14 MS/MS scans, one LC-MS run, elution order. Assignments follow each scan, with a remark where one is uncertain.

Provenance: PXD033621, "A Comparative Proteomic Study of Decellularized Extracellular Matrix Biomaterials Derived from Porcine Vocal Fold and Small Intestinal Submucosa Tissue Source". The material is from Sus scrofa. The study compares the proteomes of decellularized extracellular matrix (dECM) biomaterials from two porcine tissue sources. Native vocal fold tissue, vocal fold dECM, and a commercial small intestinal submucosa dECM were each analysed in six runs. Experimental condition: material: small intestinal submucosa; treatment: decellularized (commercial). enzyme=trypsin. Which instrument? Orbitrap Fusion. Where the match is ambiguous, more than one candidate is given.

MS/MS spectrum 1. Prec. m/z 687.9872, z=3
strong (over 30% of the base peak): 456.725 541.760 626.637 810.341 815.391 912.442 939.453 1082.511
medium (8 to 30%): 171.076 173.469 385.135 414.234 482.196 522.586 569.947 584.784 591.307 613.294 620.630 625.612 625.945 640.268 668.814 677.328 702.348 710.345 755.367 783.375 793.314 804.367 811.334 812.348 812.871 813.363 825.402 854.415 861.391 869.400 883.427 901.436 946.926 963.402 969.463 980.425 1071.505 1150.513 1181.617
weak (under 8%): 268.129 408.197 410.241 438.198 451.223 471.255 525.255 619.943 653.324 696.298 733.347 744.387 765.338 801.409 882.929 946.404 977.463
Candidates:
1) GLP[Oxidation]GPP[Oxidation]GSNGNP[Oxidation]GPP[Oxidation]GSSGPP[Oxidation]GK - very low, 35%
Peaks accounted for: y4+ 414.234, y5+ +G 471.255, y8+ +GSS 702.348, y9+ +P[Oxidation] 815.391, y9++ 408.197, y10+ +P 912.442, y10++ 456.725, y11+ +G 969.463, y12+ +P[Oxidation] 1082.511, y12++ 541.760, y18++ 812.871, y19++ +P 861.391, b13+ 1150.513, b8-H2O+ 677.328, int. P[Oxidation]G 171.076, int. P[Oxidation]GP 268.129, int. P[Oxidation]GPP[Oxidation]G 438.198

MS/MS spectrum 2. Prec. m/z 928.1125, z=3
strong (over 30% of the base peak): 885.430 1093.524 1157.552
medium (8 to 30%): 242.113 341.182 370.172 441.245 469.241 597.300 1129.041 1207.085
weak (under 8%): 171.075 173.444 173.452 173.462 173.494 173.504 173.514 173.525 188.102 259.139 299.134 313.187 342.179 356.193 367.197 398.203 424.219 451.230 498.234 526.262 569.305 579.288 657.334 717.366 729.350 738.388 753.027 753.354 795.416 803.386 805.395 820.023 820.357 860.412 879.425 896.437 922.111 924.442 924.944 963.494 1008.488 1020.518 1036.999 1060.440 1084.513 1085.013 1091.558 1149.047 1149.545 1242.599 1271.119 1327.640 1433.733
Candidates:
1) GAP[Oxidation]GAVGAP[Oxidation]GPAGANGDRGEAGPAGP[Oxidation]AGPAGPR - very low, 25%
2) GAP[Oxidation]GAVGAP[Oxidation]GPAGANGDRGEAGPAGPAGP[Oxidation]AGPR - very low, 25%
3) GAP[Oxidation]GAVGAP[Oxidation]GPAGANGDRGEAGPAGPAGPAGP[Oxidation]R - very low, 25%
The fragments leave the site open.
Peaks accounted for, taking the likeliest candidate: y8+ 738.388, y9+ +G 795.416, y9++ 398.203, y11+ +PA 963.494, y12+ +G 1020.518, y13+ +A 1091.558, y16+ +RGE 1433.733, y16++ 717.366, y18++ +GD 803.386, y19++ +N 860.412, y21++ +GA 924.442, y23++ +PA 1008.488, y24++ +G 1036.999, y25++ +P[Oxidation] 1093.524, y26++ +A 1129.041, y27++ +G 1157.552, y28++ +V 1207.085, y29++ +A 1242.599, y30++ +G 1271.119, y31++ +P[Oxidation] 1327.640, y31+++ 885.430, b3+ +GAP[Oxidation] 242.113, b4+ +G 299.134, b5+ +A 370.172, b6+ +V 469.241, b7+ +G 526.262, b8+ +A 597.300, b18++ 753.354, y25-H2O++ 1084.513, y25-NH3++ 1085.013, y27-NH3++ 1149.047, b6-H2O+ 451.230, b8-H2O+ 579.288, a5+ 342.179, a6+ 441.245, a8+ 569.305, parent-H2O+++ 922.111, int. P[Oxidation]G 171.075, int. P[Oxidation]GAV 341.182, y21++ 13C 924.944, y27-NH3++ 13C 1149.545

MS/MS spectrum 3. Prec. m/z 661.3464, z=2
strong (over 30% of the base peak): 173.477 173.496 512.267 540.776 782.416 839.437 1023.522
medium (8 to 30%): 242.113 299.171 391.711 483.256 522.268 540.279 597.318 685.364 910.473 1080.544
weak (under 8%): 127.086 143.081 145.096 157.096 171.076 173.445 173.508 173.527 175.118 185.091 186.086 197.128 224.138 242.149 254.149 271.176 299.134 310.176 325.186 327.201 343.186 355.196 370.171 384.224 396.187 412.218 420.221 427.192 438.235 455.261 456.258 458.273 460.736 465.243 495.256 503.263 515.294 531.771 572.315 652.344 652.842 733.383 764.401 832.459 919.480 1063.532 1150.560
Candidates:
1) GALGP[Oxidation]AGPP[Oxidation]GGP[Oxidation]GLR - medium, 75%
Peaks accounted for: y1+ +R 175.118, y4+ +P[Oxidation]GL 458.273, y5+ +G 515.294, y6+ +G 572.315, y7+ +P[Oxidation] 685.364, y7++ 343.186, y8+ +P 782.416, y8++ 391.711, y9+ +G 839.437, y9++ 420.221, y10+ +A 910.473, y11+ +P[Oxidation] 1023.522, y11++ 512.267, y12+ +G 1080.544, y12++ 540.776, y13++ +L 597.318, b3+ +GAL 242.149, b4+ +G 299.171, b5+ +P[Oxidation] 412.218, b6+ +A 483.256, b7+ +G 540.279, y2-NH3+ 271.176, b3-H2O+ 224.138, b6-H2O+ 465.243, b7-H2O+ 522.268, a5+ 384.224, a6+ 455.261, parent-H2O++ 652.344, int. GP[Oxidation]-CO 143.081, int. P[Oxidation]A-CO 157.096, int. GP[Oxidation] 171.076, int. P[Oxidation]A 185.091, int. GP[Oxidation]A 242.113, int. GP[Oxidation]AG 299.134, int. ALGP[Oxidation] 355.196, parent-H2O++ 13C 652.842

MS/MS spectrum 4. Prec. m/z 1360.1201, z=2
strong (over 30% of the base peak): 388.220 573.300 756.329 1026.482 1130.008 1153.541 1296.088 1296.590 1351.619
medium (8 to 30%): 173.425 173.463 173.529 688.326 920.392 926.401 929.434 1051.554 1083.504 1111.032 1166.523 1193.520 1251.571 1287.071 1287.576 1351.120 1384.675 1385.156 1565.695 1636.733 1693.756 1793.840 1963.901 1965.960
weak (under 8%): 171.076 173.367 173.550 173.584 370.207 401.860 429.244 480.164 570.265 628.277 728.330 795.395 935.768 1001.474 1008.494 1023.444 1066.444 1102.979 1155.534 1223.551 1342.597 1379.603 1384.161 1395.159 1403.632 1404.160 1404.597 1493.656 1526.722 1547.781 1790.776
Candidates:
1) GAP[Oxidation]GDRGEP[Oxidation]GPP[Oxidation]GPAGFAGPP[Oxidation]GADGQP[Oxidation]GAK - medium, 70%
Peaks accounted for: y4+ 388.220, y6+ +GQ 573.300, y7+ +D 688.326, y10+ +P[Oxidation]GA 929.434, y11+ +P 1026.482, y12+ +G 1083.504, y17+ 1526.722, y20+ +PP[Oxidation]G 1793.840, y22+ +P[Oxidation]G 1963.901, y25++ +RGE 1153.541, y28++ +P[Oxidation]GD 1296.088, b6+ 570.265, b8+ +GE 756.329, b10+ +P[Oxidation]G 926.401, b11+ +P 1023.444, b13+ +P[Oxidation]G 1193.520, b17+ 1565.695, b18+ +A 1636.733, b19+ +G 1693.756, b26++ 1166.523, b29++ +P[Oxidation]GA 1287.071, y4-H2O+ 370.207, y28-NH3++ 1287.576, a8+ 728.330, parent-H2O++ 1351.120, parent-NH3++ 1351.619, int. P[Oxidation]G 171.076, y28++ 13C 1296.590

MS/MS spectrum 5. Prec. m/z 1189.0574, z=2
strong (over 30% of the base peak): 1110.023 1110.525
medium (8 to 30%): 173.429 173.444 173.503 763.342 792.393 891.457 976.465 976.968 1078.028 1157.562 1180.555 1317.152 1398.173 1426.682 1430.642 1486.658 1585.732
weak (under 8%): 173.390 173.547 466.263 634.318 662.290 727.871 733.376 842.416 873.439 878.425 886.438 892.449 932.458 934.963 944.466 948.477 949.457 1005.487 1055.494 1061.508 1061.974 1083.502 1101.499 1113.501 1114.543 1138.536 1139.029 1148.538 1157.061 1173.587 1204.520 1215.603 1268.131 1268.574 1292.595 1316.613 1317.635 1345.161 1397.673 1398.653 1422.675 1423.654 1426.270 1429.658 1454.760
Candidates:
1) TGPP[Oxidation]GPP[Oxidation]GVVGPQGPTGETGPM[Oxidation]GER - very low, 25%
2) TGPP[Oxidation]GPP[Oxidation]GVVGPQGPTGETGP[Oxidation]MGER - very low, 10%
The fragments leave the site open.
Peaks accounted for, taking the likeliest candidate: y6+ 662.290, y7+ +T 763.342, y12+ 1204.520, y15+ +GPQ 1486.658, y16+ +V 1585.732, y20++ 976.465, y22++ +P[Oxidation]G 1061.508, y23++ +P 1110.023, y24++ +G 1138.536, b9+ 792.393, b10+ +V 891.457, b11+ +G 948.477, b13+ +PQ 1173.587, y11-CH4SO+ 1083.502, y20-CH4SO++ 944.466, y23-CH4SO++ 1078.028, y23-NH3++ 1101.499, b10-H2O+ 873.439, parent-CH4SO++ 1157.061, parent-NH3++ 1180.555, int. PP[Oxidation]GVV 466.263, y20++ 13C 976.968, y23++ 13C 1110.525, y24++ 13C 1139.029, parent-CH4SO++ 13C 1157.562

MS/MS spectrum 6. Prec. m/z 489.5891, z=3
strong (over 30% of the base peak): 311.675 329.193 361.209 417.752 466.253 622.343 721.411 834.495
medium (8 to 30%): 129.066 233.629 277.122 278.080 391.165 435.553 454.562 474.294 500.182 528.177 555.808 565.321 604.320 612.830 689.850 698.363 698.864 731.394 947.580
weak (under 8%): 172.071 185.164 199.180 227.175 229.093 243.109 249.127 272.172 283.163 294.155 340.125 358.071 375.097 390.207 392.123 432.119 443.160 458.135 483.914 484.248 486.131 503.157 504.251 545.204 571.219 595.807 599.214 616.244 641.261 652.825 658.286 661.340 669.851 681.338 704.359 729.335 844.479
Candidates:
1) AGNNM[Dioxidation]LLVGVHGPR - fairly high, 90%
Molecular formula: C61H103N21O19S
Calculated mass: 1465.7460 Da
Precursor mass error: -0.3 ppm
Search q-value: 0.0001
Peaks accounted for: y2+ +PR 272.172, y3+ +G 329.193, y4+ +H 466.253, y4++ 233.629, y5+ +V 565.321, y5++ 283.163, y6+ +G 622.343, y6++ 311.675, y7+ +V 721.411, y7++ 361.209, y8+ +L 834.495, y8++ 417.752, y9+ +L 947.580, y9++ 474.294, y10++ +M[Dioxidation] 555.808, y11++ +N 612.830, y12++ +N 669.851, y13++ +G 698.363, b2+ +AG 129.066, b3+ +N 243.109, y11-NH3++ 604.320, y12-NH3++ 661.340, y13-NH3++ 689.850, b4-NH3+ 340.125, b5-NH3+ 503.157, b6-NH3+ 616.244, parent-NH3+++ 483.914, int. GN 172.071, int. LL-CO 199.180, int. LL 227.175, int. NN 229.093, int. M[Dioxidation]L-CO 249.127, int. M[Dioxidation]L 277.122, int. NM[Dioxidation] 278.080, int. GVH 294.155, int. M[Dioxidation]LL 390.207, int. NM[Dioxidation]L 391.165, int. NNM[Dioxidation] 392.123, int. NM[Dioxidation]LL 504.251, parent-NH3+++ 13C 484.248, y13++ 13C 698.864

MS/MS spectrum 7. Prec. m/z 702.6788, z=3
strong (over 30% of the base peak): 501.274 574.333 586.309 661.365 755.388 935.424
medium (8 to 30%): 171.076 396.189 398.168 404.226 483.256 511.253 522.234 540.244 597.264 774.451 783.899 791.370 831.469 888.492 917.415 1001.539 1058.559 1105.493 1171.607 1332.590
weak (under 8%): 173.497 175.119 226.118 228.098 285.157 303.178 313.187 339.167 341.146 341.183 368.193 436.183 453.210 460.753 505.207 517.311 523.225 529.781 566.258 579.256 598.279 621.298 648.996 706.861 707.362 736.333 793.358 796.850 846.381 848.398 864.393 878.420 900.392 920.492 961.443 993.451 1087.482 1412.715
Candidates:
1) GSP[Oxidation]GPQGPP[Oxidation]GAP[Oxidation]GP[Oxidation]GGISGITGAR - medium, 70%
Peaks accounted for: y1+ +R 175.119, y3+ +GA 303.178, y4+ +T 404.226, y5+ +I 517.311, y6+ +G 574.333, y7+ +S 661.365, y8+ +I 774.451, y9+ +G 831.469, y10+ +G 888.492, y11+ +P[Oxidation] 1001.539, y11++ 501.274, y12+ +G 1058.559, y12++ 529.781, y13+ +P[Oxidation] 1171.607, y13++ 586.309, y16+ +P[Oxidation]GA 1412.715, y16++ 706.861, y17++ +P 755.388, y18++ +G 783.899, b6+ 540.244, b7+ +G 597.264, b10+ +PP[Oxidation]G 864.393, b11+ +A 935.424, b13+ +P[Oxidation]G 1105.493, b16+ +P[Oxidation]GG 1332.590, b6-H2O+ 522.234, b7-H2O+ 579.256, b10-H2O+ 846.381, b11-H2O+ 917.415, b13-H2O+ 1087.482, int. P[Oxidation]G 171.076, int. PQ 226.118, int. GP[Oxidation]G 228.098, int. PP[Oxidation]GA 339.167, int. P[Oxidation]GP[Oxidation]G 341.146, int. P[Oxidation]GGI 341.183, int. P[Oxidation]GPQ 396.189, int. P[Oxidation]GP[Oxidation]GG 398.168, int. P[Oxidation]GPQG 453.210, int. P[Oxidation]GP[Oxidation]GGI 511.253, y16++ 13C 707.362

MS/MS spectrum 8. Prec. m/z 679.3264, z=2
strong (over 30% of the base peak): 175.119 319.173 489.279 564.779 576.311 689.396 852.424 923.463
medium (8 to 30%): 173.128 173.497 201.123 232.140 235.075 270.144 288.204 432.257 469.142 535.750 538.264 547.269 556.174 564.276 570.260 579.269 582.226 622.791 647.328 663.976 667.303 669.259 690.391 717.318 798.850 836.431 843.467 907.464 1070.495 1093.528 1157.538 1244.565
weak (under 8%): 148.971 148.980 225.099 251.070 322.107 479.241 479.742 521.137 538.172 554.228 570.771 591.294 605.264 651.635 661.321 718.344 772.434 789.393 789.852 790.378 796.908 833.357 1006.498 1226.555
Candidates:
1) LSSM[Oxidation]AM[Dioxidation]ISGLSGR - fairly high, 90%
Molecular formula: C53H96N16O21S2
Calculated mass: 1356.6377 Da
Precursor mass error: +0.4 ppm
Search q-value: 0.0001
Peaks accounted for: y1+ +R 175.119, y2+ +G 232.140, y3+ +S 319.173, y4+ +L 432.257, y5+ +G 489.279, y6+ +S 576.311, y7+ +I 689.396, y8+ +M[Dioxidation] 852.424, y9+ +A 923.463, y10+ +M[Oxidation] 1070.495, y10++ 535.750, y11+ +S 1157.538, y11++ 579.269, y12+ +S 1244.565, y12++ 622.791, b2+ +LS 201.123, b6+ 669.259, y10-CH4SO+ 1006.498, y11-CH4SO+ 1093.528, y11-CH4SO++ 547.269, y11-H2O++ 570.260, y12-H2O+ 1226.555, b3-H2O+ 270.144, b6-CH4SO+ 605.264, b7-CH4SO+ 718.344, a2+ 173.128, parent-CH4SO++ 647.328, int. SM[Oxidation] 235.075, int. SSM[Oxidation] 322.107, int. SM[Oxidation]AM[Dioxidation] 469.142

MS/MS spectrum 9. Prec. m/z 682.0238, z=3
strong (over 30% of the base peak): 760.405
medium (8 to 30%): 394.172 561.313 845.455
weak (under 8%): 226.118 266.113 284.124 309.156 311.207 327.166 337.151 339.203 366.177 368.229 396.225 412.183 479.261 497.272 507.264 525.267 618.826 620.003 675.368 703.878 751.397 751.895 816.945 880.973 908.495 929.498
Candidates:
1) EGPAGLP[Oxidation]GIDGRP[Oxidation]GPIGPAGAR - very low, 35%
Peaks accounted for: y10+ 908.495, y12++ +GR 561.313, y13++ +D 618.826, y14++ +I 675.368, y15++ +G 703.878, y16++ +P[Oxidation] 760.405, y17++ +L 816.945, y18++ +G 845.455, y19++ +A 880.973, y20++ +P 929.498, y20+++ 620.003, b3+ +EGP 284.124, b5+ +AG 412.183, b6+ +L 525.267, y16-H2O++ 751.397, y16-NH3++ 751.895, b3-H2O+ 266.113, b4-H2O+ 337.151, b5-H2O+ 394.172, a6+ 497.272, int. GPA 226.118, int. PAGL 339.203

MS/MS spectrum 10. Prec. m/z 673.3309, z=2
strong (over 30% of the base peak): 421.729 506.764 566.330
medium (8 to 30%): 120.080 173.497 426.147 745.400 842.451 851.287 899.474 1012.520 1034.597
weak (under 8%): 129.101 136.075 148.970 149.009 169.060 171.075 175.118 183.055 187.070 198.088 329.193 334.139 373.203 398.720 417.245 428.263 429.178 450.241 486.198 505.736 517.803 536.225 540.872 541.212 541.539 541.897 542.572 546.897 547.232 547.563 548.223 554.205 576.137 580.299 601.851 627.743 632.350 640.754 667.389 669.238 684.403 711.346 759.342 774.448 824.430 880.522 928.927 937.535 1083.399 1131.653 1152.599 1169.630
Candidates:
1) EGFP[Oxidation]GPP[Oxidation]GFVGPR - medium, 75%
Peaks accounted for: y1+ +R 175.118, y3+ +GP 329.193, y4+ +V 428.263, y6+ +GF 632.350, y7+ +P[Oxidation] 745.400, y7++ 373.203, y8+ +P 842.451, y8++ 421.729, y9+ +G 899.474, y9++ 450.241, y10+ +P[Oxidation] 1012.520, y10++ 506.764, y11++ +F 580.299, b2+ +EG 187.070, b3+ +F 334.139, b2-H2O+ 169.060, b4-H2O+ 429.178, b5-H2O+ 486.198, int. P[Oxidation]G 171.075, immonium F 120.080

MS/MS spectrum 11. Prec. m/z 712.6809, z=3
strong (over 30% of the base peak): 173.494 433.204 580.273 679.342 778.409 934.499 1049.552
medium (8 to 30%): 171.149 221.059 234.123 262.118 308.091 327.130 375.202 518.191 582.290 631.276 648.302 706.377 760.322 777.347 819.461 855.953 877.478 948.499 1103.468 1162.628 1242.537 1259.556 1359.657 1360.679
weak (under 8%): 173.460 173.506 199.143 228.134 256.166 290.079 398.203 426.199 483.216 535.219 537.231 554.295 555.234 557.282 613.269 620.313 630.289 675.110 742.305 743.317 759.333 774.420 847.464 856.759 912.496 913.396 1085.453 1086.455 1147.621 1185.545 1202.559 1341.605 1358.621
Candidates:
1) GM[Dioxidation]SLNLEPDNVGVVVFGNDK - fairly high, 85%
Molecular formula: C91H146N24O33S
Calculated mass: 2135.0205 Da
Precursor mass error: +0.2 ppm
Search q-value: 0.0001
Peaks accounted for: y4+ 433.204, y5+ +F 580.273, y6+ +V 679.342, y7+ +V 778.409, y8+ +V 877.478, y9+ +G 934.499, y11+ +NV 1147.621, b2+ +GM[Dioxidation] 221.059, b3+ +S 308.091, b5+ +LN 535.219, b6+ +L 648.302, b7+ +E 777.347, b10+ +PDN 1103.468, b12+ +VG 1259.556, b13+ +V 1358.621, b3-H2O+ 290.079, b5-NH3+ 518.191, b6-H2O+ 630.289, b6-NH3+ 631.276, b7-H2O+ 759.333, b7-NH3+ 760.322, b10-H2O+ 1085.453, b12-NH3+ 1242.537, b13-NH3+ 1341.605, int. VV-CO 171.149, int. VV 199.143, int. LN 228.134, int. VGV 256.166, int. PDN 327.130, int. PDNV 426.199, int. PDNVG 483.216, int. PDNVGV 582.290, b10-H2O+ 13C 1086.455

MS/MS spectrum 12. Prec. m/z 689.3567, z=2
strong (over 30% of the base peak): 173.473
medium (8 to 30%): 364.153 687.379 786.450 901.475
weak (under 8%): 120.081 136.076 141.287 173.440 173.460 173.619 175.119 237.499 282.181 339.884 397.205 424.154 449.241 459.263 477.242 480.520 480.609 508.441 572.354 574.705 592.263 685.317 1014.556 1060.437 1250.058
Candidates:
1) IC[Trioxidation]VLDVDLQGVR - fairly high, 85%
Molecular formula: C57H100N16O21S
Calculated mass: 1376.6970 Da
Precursor mass error: +1.4 ppm
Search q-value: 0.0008
Protein's organism: Sus scrofa
Peaks accounted for: y1+ +R 175.119, y4+ +QGV 459.263, y5+ +L 572.354, y6+ +D 687.379, y7+ +V 786.450, y8+ +D 901.475, y9+ +L 1014.556, b3+ +IC[Trioxidation]V 364.153, b4+ +L 477.242, b5+ +D 592.263, a4+ 449.241

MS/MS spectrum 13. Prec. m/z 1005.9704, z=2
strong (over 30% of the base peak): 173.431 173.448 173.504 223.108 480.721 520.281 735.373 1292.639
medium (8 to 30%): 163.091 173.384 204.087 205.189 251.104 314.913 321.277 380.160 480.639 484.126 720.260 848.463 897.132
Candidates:
1) SYFSSFTDDIISQPM[Dioxidation]LK - low, 40%
Peaks accounted for: y4+ 520.281, y6+ +SQ 735.373, y7+ +I 848.463, y11+ 1292.639, b2+ +SY 251.104, b3-H2O+ 380.160, a2+ 223.108

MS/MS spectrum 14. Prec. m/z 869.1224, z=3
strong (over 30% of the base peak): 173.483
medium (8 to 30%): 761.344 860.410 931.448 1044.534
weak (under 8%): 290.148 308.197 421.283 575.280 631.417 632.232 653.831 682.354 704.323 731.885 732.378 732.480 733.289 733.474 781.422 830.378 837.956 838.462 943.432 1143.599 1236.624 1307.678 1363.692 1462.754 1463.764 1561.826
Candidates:
1) LPPLPITPGM[Dioxidation]EGAGVVIAVGEGVEDR - medium, 80%
Peaks accounted for: y2+ +DR 290.148, y5+ +GVE 575.280, y6+ +E 704.323, y7+ +G 761.344, y8+ +V 860.410, y9+ +A 931.448, y10+ +I 1044.534, y11+ +V 1143.599, b3+ +LPP 308.197, b4+ +L 421.283, b6+ +PI 631.417, b14+ 1363.692, b15+ +V 1462.754, b16+ +V 1561.826, b15+ 13C 1463.764